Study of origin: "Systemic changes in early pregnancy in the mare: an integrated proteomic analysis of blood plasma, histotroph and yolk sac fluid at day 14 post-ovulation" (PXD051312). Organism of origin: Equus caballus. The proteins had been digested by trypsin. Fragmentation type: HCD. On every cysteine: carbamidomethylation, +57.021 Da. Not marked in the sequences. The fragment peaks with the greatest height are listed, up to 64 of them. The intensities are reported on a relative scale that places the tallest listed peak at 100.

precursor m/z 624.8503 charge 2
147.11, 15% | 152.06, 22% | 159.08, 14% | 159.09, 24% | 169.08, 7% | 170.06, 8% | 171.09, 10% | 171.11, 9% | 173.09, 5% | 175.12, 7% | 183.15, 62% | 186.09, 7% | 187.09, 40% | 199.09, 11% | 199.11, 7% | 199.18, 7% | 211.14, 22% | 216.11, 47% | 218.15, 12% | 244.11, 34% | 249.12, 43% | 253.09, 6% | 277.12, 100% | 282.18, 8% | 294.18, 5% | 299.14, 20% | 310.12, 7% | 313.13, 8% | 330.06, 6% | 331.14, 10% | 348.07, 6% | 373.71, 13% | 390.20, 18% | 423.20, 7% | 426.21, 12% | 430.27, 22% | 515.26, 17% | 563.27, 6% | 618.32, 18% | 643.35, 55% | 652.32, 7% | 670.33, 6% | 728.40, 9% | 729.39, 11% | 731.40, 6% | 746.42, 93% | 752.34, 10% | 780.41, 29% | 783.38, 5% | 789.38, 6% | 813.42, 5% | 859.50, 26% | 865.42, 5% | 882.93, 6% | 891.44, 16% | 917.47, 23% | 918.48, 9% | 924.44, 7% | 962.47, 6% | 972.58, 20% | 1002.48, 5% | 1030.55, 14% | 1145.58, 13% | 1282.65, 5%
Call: FEILPTRSGTK (0.90)
PTMs: none
Formula: C56H93N15O17
Mass error: -1.1 ppm
Matched intensity: 32%
Measured neutral mass: 1247.686 Da
Fragment assignments: y1 = 147.11, a2 = 249.12, b2 = 277.12, y7++ = 373.71, b3 = 390.20, y7-H2O = 728.40, y7-NH3 = 729.39, y7 = 746.42, y8 = 859.50, y9 = 972.58